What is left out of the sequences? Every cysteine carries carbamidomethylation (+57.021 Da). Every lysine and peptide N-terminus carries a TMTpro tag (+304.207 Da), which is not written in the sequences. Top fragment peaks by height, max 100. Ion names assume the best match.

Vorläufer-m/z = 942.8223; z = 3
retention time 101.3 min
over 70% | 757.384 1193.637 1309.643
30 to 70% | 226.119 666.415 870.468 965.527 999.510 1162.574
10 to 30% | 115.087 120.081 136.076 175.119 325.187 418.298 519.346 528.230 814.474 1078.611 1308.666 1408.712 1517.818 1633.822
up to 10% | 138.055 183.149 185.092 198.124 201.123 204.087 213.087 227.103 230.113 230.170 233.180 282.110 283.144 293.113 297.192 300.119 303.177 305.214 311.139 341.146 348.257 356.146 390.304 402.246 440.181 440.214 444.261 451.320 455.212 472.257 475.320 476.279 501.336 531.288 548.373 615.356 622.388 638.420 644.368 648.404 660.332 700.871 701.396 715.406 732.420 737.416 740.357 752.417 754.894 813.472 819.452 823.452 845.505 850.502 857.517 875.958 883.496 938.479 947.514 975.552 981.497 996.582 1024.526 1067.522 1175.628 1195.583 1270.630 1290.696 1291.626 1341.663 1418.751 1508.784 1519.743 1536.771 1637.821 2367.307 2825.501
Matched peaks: 120.081 Imm-F, 136.076 Imm-Y, 175.119 y(1), 185.092 int PS, 198.124 int PQ-CO, 213.087 int DP, 226.119 int PQ, 227.103 int PE, 282.110 int PSD-H2O, 283.144 int FY-CO, 293.113 int YE, 300.119 int PSD, 303.177 y(2), 305.214 cleaved tag, 311.139 int FY, 325.187 int PQV, 341.146 int DPQ, 356.146 int PEE, 390.304 a(1), 402.246 y(3), 418.298 b(1), 440.181 int FYE, 440.214 int DPQV, 455.212 int PEEV, 472.257 int PQVF, 501.336 b(2)-H2O, 519.346 b(2), 528.230 int PSDID, 531.288 y(4), 638.420 a(3), 648.404 b(3)-H2O, 660.332 y(5), 666.415 b(3), 740.357 y(6)-NH3, 757.384 y(6), 850.502 b(5), 870.468 y(7), 947.514 b(6)-H2O, 965.527 b(6), 981.497 y(8)-H2O, 999.510 y(8), 1078.611 b(7), 1162.574 y(9), 1175.628 b(8)-H2O, 1193.637 b(8), 1290.696 b(9), 1291.626 y(10)-H2O, 1309.643 y(10), 1408.712 y(11), 1418.751 b(10), 1517.818 b(11), 1519.743 y(12)-NH3, 1536.771 y(12), 1633.822 y(13)
Candidates:
1. LTFPSDIDPQVFYELPEEVQR (very strong, 99%)
Modified residues: only the fixed ones; Chemical formula: C124[13C]7H197N27[15N]2O40; Calculated monoisotopic mass: 2825.4448 Da; Precursor mass error: +0.1 ppm; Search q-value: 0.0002; Observed mass: 2825.445 Da; Stretches of unproven order: P4-S5

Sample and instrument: The sample was prepared from Rattus norvegicus. Sample details: material: hippocampus; time: aged (70 weeks old at start); tmt mix: ethanol gavage and water gavage rats; fraction: 23. The protease used was trypsin. The mass spectrometer was Q Exactive HF.